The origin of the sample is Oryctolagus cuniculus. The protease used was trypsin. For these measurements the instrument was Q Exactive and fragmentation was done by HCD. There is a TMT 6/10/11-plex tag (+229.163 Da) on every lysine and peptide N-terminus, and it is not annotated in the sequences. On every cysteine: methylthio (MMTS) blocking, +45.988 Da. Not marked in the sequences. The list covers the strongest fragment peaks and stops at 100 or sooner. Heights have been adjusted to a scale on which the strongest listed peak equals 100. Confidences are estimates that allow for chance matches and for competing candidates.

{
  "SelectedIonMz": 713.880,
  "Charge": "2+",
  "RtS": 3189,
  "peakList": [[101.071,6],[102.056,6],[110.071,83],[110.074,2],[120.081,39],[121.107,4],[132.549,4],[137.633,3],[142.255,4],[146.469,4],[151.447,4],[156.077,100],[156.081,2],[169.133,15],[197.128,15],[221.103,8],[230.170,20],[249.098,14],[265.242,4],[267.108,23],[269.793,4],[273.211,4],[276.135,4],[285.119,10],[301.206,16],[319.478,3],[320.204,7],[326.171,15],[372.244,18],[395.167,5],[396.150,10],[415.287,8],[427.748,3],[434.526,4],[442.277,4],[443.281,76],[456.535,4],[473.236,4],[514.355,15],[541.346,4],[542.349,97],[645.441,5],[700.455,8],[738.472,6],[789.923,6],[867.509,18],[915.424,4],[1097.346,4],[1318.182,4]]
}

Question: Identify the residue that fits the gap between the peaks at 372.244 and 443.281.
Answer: With a residue mass of 71.037, alanine (A) matches the gap of 71.037.

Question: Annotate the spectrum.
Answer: 156.077 [y1], 285.119 [y2], 301.206 [b1], 372.244 [b2], 443.281 [b3], 542.349 [b4], 738.472 [b6], 867.509 [b7], 267.108 [y2-H2O], 395.167 [y3-H2O], 396.150 [y3-NH3], 273.211 [a1], 415.287 [a3], 514.355 [a4], 169.133 [VP-CO internal], 197.128 [VP internal], 276.135 [FQ internal], 326.171 [PVE internal], 473.236 [PVEF internal], 101.071 [imm Q], 102.056 [imm E], 110.071 [imm H], 120.081 [imm F], 230.170 [cleaved tag]

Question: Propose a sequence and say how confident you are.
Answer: AAAVPVEFQEH [high]

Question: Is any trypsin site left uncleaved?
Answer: No.

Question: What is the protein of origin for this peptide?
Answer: Isocitrate dehydrogenase [NAD] subunit, mitochondrial (IDH3B, A0A5F9DDQ4), residues 104 to 114.

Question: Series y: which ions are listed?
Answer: y1 and y2.

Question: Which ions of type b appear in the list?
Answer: b1, b2, b3, b4, b6 and b7.